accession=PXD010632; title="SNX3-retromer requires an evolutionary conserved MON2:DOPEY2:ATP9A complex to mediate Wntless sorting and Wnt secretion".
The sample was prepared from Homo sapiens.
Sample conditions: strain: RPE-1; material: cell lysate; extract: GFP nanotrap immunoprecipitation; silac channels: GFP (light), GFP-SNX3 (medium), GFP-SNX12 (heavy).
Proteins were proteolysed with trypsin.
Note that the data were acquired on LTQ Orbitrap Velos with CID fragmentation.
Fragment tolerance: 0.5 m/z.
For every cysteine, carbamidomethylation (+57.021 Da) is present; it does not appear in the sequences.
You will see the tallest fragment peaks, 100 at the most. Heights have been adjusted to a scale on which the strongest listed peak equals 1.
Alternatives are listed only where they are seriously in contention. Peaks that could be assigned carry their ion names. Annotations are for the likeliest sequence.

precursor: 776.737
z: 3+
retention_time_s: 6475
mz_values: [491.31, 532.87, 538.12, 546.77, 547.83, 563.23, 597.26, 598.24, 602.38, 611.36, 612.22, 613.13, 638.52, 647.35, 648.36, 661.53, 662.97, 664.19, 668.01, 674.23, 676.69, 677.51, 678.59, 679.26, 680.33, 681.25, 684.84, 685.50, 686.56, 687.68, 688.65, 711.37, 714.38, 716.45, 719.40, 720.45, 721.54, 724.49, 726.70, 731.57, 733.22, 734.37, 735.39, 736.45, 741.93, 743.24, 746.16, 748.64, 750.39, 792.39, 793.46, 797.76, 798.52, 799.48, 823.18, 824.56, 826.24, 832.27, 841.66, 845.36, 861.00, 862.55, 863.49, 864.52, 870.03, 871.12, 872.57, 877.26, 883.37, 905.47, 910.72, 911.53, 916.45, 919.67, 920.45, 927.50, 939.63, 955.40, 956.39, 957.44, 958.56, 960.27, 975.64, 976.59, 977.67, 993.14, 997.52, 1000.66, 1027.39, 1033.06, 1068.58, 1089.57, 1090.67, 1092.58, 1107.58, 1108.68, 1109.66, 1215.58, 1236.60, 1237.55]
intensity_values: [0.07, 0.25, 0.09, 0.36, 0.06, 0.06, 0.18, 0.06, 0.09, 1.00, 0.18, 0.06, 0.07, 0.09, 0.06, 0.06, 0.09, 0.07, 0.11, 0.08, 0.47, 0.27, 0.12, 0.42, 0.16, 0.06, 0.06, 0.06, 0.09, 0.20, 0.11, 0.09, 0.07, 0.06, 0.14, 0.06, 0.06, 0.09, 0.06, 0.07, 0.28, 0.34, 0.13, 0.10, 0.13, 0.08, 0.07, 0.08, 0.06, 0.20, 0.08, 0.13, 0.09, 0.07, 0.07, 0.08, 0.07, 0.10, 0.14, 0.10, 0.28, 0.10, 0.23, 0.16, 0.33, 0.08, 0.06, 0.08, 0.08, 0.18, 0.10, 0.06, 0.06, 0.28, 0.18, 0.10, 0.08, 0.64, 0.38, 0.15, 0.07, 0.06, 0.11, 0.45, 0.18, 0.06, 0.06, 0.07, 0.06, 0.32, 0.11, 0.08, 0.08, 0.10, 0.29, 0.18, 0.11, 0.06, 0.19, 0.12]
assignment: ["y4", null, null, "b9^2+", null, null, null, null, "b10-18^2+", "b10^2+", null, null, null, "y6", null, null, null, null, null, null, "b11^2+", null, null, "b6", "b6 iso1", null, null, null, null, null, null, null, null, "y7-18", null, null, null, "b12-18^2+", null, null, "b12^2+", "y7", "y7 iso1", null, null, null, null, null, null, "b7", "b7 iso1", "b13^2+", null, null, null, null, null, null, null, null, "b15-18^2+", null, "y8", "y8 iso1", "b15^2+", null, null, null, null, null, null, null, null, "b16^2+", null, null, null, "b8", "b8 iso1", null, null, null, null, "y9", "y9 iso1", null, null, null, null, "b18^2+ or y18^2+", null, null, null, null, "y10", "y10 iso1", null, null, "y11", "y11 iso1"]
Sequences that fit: {"TR(+6.02)EGNDLYHEMIESGVINLK(+4.03)": 0.99}
Modified residues: a heavy SILAC label on R2 and a SILAC label on K20
Chemical formula: C93[13C]6H156[2H]4N28O34S
Intensity explained: 55%
Bond coverage: 11 of 19
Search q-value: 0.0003
Protein's organism: Homo sapiens
Measured neutral mass: 2327.189 Da